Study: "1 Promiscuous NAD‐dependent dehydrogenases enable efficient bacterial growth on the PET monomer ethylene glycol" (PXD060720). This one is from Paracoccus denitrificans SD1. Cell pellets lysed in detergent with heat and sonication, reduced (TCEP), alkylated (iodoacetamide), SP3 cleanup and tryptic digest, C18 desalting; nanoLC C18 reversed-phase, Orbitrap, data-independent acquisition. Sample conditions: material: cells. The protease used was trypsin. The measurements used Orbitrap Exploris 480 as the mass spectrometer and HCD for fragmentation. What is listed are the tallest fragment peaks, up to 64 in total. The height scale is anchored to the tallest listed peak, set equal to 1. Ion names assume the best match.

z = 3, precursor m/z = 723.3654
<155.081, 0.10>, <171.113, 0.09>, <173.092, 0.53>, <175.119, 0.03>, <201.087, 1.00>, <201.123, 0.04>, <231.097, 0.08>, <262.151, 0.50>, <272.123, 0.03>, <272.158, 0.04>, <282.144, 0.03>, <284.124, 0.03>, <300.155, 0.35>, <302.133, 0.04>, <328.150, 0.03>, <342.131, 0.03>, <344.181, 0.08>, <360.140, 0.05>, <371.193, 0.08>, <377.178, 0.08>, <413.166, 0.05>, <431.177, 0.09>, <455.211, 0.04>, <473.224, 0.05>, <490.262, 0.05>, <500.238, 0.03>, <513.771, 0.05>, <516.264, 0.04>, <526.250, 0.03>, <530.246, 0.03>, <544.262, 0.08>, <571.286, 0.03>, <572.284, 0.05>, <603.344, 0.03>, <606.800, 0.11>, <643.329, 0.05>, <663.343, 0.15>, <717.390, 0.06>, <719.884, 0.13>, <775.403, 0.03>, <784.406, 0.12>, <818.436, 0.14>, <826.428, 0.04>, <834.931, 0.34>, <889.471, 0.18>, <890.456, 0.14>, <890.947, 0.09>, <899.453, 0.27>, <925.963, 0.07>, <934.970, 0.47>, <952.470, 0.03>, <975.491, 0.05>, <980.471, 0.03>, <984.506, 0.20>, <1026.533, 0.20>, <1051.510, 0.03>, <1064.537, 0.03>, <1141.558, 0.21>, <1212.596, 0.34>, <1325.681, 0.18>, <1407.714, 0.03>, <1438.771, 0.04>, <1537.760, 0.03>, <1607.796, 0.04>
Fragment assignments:
171.11	int. VA
173.09	a2
175.12	y1
201.09	b2
231.10	int. ET
262.15	y2
272.16	a3
282.14	b3-H2O
284.12	int. AET-H2O
300.16	b3
302.13	int. AET
342.13	int. ETE-H2O
344.18	int. TEI
360.14	int. ETE
371.19	b4
377.18	y3
431.18	int. AETE
473.22	int. ETEI
490.26	y4
500.24	b5
513.77	y9(2+)
571.29	y10(2+)
603.34	y5
606.80	y11(2+)
663.34	y12(2+)
717.39	y6
719.88	y13(2+)
775.40	y14-H2O(2+)
784.41	y14(2+)
818.44	y7
834.93	y15(2+)
889.47	y8
890.95	y16-NH3(2+)
899.45	y16(2+)
925.96	y17-H2O(2+)
934.97	y17(2+)
975.49	y18-H2O(2+)
984.51	y18(2+)
1026.53	y9
1141.56	y10
1212.60	y11
1325.68	y12
1438.77	y13
Proposed sequence: AEVAETEIIADHATNLIDSR
Confidence: near certain
Chemical formula: C91H150N26O35
Precursor error: -0.6 ppm
Cleavages seen: 18 of 19
Taxon: Paracoccus denitrificans
Neutral mass: 2167.074 Da
Stretches of unproven order: A1-E2